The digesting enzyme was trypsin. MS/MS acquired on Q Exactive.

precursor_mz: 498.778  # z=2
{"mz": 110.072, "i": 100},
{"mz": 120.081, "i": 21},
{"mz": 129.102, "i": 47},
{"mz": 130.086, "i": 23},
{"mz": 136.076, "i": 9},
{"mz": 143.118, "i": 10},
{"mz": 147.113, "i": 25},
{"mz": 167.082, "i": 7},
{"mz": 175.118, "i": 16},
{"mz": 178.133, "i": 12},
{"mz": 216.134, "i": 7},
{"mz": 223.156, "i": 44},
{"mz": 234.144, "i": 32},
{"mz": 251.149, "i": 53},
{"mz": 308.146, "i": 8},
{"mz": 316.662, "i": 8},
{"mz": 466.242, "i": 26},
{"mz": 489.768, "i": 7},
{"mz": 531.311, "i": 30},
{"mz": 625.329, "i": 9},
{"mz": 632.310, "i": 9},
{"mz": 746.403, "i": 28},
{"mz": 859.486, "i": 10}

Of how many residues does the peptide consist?
Residues: 9.

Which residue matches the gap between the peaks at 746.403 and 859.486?
Subtraction gives 113.083, which matches the residue mass of leucine or isoleucine (L/I) (113.084).

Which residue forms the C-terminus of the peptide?
K, that is, lysine.

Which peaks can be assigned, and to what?
y1 +K at 147.113, y2 +S at 234.144, y5 +PSL at 531.311, y7 +TN at 746.403, y8 +L at 859.486, b2 +HL at 251.149, b4 +TN at 466.242, y1-H2O at 129.102, y1-NH3 at 130.086, y2-H2O at 216.134, b6-H2O at 632.310, b6-H2O++ at 316.662, a2 at 223.156, precursor-H2O++ at 489.768, imm(H) at 110.072

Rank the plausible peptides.
HLTNPSLSK [99%]

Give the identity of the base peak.
It is imm(H) at m/z 110.072: the immonium ion of histidine.

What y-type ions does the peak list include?
y1, y2, y5, y7 and y8.

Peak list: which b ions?
b2 and b4.